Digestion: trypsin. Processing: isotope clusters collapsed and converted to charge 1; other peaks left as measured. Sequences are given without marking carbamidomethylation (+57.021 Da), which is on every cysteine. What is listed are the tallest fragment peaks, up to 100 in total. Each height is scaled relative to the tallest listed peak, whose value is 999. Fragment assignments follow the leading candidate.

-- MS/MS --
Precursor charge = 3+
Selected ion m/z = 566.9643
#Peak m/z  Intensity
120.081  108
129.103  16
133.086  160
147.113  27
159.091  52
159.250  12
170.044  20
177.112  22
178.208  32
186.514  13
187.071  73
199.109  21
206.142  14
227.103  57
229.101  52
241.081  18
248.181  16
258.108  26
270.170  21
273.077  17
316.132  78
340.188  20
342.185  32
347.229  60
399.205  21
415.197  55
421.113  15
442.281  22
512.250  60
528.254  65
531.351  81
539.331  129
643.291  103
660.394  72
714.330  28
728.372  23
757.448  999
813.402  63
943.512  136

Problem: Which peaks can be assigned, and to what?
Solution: y1-18 = 129.103 | y1 = 147.113 | imm. W = 159.091 | int. GE = 187.071 | int. EP-28 = 199.109 | int. EP = 227.103 | int. PM = 229.101 | b2 = 316.132 | int. PEL = 340.188 | int. PML = 342.185 | y3 = 347.229 | int. PMLG = 399.205 | b3 = 415.197 | b4 = 512.250 | y5 = 531.351 | b5 = 643.291 | y6 = 660.394 | y7 = 757.448 | b7 = 813.402 | y9 = 943.512

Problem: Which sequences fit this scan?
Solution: WEVPMLGEPELASLK (confident)

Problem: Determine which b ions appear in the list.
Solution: b2, b3, b4, b5 and b7.